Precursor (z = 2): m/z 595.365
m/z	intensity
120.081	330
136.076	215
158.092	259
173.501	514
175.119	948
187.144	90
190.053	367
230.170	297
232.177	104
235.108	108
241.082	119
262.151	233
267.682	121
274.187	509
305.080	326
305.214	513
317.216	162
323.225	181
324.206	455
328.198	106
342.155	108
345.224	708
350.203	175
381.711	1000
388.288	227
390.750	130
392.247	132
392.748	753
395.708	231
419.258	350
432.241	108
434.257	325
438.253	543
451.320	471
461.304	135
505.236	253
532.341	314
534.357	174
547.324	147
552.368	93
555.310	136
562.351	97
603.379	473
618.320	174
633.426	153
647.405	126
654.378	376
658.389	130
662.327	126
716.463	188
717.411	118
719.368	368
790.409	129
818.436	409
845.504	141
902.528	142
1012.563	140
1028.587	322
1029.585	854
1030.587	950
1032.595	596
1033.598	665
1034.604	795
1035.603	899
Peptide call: (tmtpro)-NLALEGLR
Estimated confidence: near certain, 99%
Close rivals: none
Formula: C46[13C]7H93N13[15N]2O15
Calculated monoisotopic mass: 1188.7151 Da
Intensity explained: 20%
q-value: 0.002
Neutral mass: 1188.715 Da
Order not fixed by the main ion series: none
Annotated peaks: y1-NH3 158.092, y1 175.119, cleaved tag 305.214, y3-NH3 328.198, y3 345.224, b1 419.258, b2 532.341, b3 603.379, y6 658.389, b4 716.463, b5 845.504, b6 902.528

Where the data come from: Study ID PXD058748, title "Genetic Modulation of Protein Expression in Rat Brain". Species sampled: Rattus norvegicus. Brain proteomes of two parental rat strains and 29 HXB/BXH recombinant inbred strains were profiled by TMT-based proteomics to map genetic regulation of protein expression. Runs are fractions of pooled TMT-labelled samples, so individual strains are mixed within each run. The protease used was trypsin. The instrument in this experiment was Orbitrap Fusion; ions were fragmented by HCD.